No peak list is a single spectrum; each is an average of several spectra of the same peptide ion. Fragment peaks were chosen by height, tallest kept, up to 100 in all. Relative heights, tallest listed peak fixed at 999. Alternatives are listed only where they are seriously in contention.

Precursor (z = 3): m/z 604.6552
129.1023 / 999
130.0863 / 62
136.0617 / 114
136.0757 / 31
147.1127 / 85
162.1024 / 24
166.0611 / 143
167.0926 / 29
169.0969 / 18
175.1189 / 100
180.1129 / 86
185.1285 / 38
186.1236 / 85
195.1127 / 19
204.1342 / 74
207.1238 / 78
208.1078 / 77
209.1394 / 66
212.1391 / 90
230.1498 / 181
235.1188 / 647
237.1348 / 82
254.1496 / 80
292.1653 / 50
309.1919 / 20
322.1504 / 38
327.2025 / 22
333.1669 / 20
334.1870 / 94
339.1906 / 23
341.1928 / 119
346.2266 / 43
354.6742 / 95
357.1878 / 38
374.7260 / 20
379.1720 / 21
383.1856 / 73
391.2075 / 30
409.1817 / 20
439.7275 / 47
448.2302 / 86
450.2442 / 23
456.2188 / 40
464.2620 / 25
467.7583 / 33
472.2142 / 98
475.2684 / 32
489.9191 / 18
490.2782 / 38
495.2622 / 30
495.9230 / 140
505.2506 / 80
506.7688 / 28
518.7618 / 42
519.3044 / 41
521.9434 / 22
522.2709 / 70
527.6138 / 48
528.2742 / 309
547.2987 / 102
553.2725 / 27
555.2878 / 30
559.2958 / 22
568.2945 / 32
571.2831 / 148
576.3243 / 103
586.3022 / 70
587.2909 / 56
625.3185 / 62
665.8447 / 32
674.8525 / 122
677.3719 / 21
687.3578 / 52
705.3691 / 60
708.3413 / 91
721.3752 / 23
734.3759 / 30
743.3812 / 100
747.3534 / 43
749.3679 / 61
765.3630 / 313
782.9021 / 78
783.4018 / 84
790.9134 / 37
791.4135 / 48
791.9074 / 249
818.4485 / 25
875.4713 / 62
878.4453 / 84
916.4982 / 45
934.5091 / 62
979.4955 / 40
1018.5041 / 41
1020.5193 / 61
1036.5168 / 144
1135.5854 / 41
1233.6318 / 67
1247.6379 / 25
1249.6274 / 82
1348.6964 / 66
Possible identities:
1. TKPHVNVGTIGHVD[Oxidation]HGK 0.99
Mods: oxidation on D14; Bond coverage: 15 of 16; Order not shown by the fragments: T1-K2
Annotation: y(1)-H2O 129.1023, y(7) 765.3630, y(15)³⁺ 528.2742, y(15)²⁺ 791.9074, b(2) 230.1498, y(5) 571.2831, y(10) 1036.5168, y(14)³⁺ 495.9230, y(13)²⁺ 674.8525, y(3) 341.1928, internal-PHVNV 547.2987, y(14)²⁺ 743.3812, y(4) 472.2142, y(6)²⁺ 354.6742, internal-PHV 334.1870, y(6) 708.3413, b(2)-H2O 212.1391, internal-PHVN 448.2302, y(2)-H2O 186.1236, y(1) 147.1127, y(8) 878.4453, y(15)-NH3²⁺ 783.4018, y(12) 1249.6274, y(15)-H2O²⁺ 782.9021, y(2) 204.1342, y(7)²⁺ 383.1856, y(13) 1348.6964, b(9) 934.5091, y(1)-NH3 130.0863, y(12)²⁺ 625.3185, y(8)²⁺ 439.7275, b(9)-H2O 916.4982, y(7)-H2O 747.3534, y(10)²⁺ 518.7618, y(11) 1135.5854, y(10)-H2O 1018.5041, y(9) 979.4955, b(9)²⁺ 467.7583, y(11)²⁺ 568.2945, y(13)-H2O²⁺ 665.8447, y(14)-H2O²⁺ 734.3759, y(5)-H2O 553.2725, b(4) 464.2620, internal-HVNV 450.2442, b(6)²⁺ 339.1906, b(3) 327.2025, y(11)-H2O²⁺ 559.2958, b(6) 677.3719, b(3)-H2O 309.1919

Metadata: Organism: Escherichia coli. Acquired with HCD fragmentation.